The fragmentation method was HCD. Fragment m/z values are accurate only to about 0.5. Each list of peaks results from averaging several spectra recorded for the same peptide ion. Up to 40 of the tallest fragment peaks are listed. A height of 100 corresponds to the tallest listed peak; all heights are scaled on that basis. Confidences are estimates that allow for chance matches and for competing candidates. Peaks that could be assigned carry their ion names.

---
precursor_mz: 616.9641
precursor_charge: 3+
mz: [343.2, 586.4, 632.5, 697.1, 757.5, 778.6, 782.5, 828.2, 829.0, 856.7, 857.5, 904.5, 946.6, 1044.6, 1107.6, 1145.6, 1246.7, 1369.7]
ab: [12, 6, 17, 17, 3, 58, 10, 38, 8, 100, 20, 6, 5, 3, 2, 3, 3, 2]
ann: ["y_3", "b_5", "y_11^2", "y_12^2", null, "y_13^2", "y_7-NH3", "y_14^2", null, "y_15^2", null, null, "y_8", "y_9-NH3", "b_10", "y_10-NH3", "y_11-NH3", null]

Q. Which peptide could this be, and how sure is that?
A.
1) HGVYETTDFGWGRPAR | 0.99

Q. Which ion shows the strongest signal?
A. The peak at m/z 856.7 comes from y_15^2, that is, the last 15 residues (GVYETTDFGWGRPAR), charge 2+.